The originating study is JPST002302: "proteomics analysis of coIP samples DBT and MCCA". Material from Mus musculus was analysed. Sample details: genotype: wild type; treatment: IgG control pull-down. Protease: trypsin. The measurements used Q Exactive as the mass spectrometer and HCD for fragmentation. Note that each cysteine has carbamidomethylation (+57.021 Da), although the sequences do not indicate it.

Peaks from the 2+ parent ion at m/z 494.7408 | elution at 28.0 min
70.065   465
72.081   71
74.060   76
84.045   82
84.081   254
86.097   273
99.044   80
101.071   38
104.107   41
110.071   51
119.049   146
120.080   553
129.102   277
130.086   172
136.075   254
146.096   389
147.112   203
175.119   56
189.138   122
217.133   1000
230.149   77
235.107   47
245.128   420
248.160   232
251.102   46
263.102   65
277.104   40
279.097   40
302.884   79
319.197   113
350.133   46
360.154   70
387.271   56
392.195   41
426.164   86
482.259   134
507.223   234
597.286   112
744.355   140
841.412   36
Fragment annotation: 147.112 = y1+ +K | 248.160 = y2+ +T | 319.197 = y3+ +A | 482.259 = y4+ +Y | 597.286 = y5+ +D | 744.355 = y6+ +F | 245.128 = b2+ +[Delta:H(2)C(2)]-FA | 392.195 = b3+ +F | 507.223 = b4+ +D | 129.102 = y1-H2O+ | 130.086 = y1-NH3+ | 230.149 = y2-H2O+ | 146.096 = a1+ | 217.133 = a2+ | 235.107 = internal-YA | 251.102 = internal-DY-CO | 263.102 = internal-FD | 279.097 = internal-DY | 350.133 = internal-DYA | 426.164 = internal-FDY | 74.060 = Imm-T | 84.081 = Imm-K-NH3 | 120.080 = Imm-F | 136.075 = Imm-Y
Best match: [Delta:H(2)C(2)]-FAFDYATK
ID confidence: highly likely
Mods: an acetaldehyde adduct on the N-terminus
Calculated mass: 987.4702 Da
Mass error: -3.2 ppm
Explained intensity: 75%
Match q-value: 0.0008
Source protein: Isocitrate dehydrogenase [NAD] subunit, mitochondrial (Idh3b, Q91VA7)
Position in protein: 199-206
Order not fixed by the main ion series: F1-A2